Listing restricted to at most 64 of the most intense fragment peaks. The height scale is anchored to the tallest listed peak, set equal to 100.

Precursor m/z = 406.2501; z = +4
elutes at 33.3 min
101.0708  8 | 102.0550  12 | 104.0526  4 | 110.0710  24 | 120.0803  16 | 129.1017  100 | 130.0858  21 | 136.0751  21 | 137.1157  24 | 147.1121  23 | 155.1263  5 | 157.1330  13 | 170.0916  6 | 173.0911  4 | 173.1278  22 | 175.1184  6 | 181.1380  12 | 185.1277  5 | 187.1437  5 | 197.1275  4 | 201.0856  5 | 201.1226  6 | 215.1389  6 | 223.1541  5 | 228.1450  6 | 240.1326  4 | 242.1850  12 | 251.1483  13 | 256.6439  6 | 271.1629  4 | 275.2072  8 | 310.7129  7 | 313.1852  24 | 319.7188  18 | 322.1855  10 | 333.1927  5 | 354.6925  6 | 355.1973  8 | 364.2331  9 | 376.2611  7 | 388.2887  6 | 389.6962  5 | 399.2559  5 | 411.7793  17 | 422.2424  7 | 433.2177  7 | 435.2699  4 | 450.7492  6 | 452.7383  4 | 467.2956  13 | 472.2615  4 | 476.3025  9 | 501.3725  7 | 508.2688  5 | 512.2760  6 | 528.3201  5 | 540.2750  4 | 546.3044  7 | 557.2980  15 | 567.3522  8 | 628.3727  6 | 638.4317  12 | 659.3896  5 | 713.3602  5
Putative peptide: LKGSGNLEAIHIIKK isolated at M+1
Conf.: highly likely, 90%
Modifications: none; Share of listed intensity explained: 49%; Bond coverage: 10 of 14; Protein match: T-complex protein 1 subunit beta (CCT2, P78371); Protein positions: 190-204; Organism: Homo sapiens
Identified fragments: [(129.1017, "y1-18"), (110.0710, "H immonium"), (147.1121, "y1"), (130.0858, "y1-17"), (319.7188, "y5^2+"), (411.7793, "y7^2+"), (557.2980, "b6"), (467.2956, "y8-18^2+"), (102.0550, "E immonium"), (242.1850, "b2"), (638.4317, "y5"), (322.1855, "internal-AIH"), (364.2331, "internal-IHI"), (476.3025, "y8^2+"), (275.2072, "y2"), (376.2611, "y6^2+"), (501.3725, "y4"), (388.2887, "y3"), (435.2699, "internal-AIHI"), (540.2750, "b6-17")]

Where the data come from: The sample under study is from Homo sapiens. Sample details: material: cell lysate; method: SILAC, Q Exactive; silac pair: MCF-10A vs MCF-7. Proteolytic enzyme: trypsin. Ion dissociation was performed by HCD.